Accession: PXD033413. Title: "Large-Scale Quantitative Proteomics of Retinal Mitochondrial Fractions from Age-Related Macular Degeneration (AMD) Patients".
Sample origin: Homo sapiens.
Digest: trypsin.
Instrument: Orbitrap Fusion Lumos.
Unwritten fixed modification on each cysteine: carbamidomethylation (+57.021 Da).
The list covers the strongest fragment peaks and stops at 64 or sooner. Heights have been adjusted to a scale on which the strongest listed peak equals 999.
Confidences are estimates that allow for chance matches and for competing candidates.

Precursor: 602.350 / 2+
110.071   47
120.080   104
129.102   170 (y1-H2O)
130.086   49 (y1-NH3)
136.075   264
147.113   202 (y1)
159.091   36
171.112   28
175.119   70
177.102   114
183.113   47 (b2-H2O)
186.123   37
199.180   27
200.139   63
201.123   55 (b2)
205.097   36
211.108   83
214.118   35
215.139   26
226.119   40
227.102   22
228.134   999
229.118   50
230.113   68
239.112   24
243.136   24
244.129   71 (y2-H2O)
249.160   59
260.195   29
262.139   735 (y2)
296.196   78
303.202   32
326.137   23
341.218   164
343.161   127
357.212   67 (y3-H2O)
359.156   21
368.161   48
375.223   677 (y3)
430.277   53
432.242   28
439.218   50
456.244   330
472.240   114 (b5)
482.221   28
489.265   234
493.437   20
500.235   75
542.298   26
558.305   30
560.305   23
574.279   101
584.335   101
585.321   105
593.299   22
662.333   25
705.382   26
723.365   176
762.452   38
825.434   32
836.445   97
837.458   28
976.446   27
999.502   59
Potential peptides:
- VTAAEKKTLDK (good)
Chemical formula: C52H94N14O18; Theoretical neutral mass: 1202.6871 Da; Share of listed intensity explained: 33%; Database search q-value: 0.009; Precursor neutral mass: 1202.685 Da; Order taken from the database: V1-T2, A3-E5, K6-T8